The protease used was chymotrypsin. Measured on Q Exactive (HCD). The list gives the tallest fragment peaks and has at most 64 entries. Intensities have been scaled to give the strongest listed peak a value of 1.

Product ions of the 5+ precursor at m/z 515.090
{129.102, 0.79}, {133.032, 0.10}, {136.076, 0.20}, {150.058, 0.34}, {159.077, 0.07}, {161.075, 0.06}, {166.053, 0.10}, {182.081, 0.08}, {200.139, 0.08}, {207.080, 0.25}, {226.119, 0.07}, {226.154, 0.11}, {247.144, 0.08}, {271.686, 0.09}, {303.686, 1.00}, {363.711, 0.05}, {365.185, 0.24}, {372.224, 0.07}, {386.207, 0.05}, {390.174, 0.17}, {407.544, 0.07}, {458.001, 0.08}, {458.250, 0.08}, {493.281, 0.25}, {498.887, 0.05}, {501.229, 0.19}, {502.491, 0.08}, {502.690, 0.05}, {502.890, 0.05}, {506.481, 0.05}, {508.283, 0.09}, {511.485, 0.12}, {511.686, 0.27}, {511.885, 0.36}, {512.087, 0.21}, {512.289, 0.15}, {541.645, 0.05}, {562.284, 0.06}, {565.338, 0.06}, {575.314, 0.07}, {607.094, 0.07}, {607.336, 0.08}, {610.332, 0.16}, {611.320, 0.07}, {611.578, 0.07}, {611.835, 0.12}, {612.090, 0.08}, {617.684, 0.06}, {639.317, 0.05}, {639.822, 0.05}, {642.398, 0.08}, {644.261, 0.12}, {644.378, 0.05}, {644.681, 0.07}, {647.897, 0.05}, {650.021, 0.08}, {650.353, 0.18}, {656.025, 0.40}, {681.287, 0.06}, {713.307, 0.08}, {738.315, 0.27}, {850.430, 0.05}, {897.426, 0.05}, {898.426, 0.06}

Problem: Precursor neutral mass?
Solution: From (m/z − 1.00728) × 5 we get 2570.414 Da.

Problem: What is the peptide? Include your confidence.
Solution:
#1 KKQEKTPKTPKGPSSVEDIKAKM(ox) | almost certain, 99%

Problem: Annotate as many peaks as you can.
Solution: y_1+ 166.053, y_3+ 365.185, y_4+ 493.281, y_4++ 247.144, y_5++ 303.686, y_7+ 850.430, y_10++ 562.284, y_11+++ 407.544, y_12++ 639.317, y_17+++ 610.332, b_2++ 129.102, b_5+ 642.398, b_6++ 372.224, b_11++ 647.897, b_15+++ 541.645, b_17+++ 617.684, b_18+++ 656.025, y_5-CH4SO++ 271.686, b_6-NH3++ 363.711, prec-H2O^5 511.485, prec-NH3^5 511.686, internal KA 200.139, internal PK 226.154, prec-NH3^5 13C 511.885, prec-NH3^5 13C2 512.087, prec-NH3^5 13C3 512.289, y_12++ 13C 639.822

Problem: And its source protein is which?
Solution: Nucleophosmin (NPM1, P06748), residues 229 to 251.

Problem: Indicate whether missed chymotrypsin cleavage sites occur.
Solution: Missed cleavages: none.

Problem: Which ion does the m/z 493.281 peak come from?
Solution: m/z 493.281, ion y_4+, the last 4 residues (KAKM), charge 1+.

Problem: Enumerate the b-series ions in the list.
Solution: b2, b5, b6, b11, b15, b17 and b18.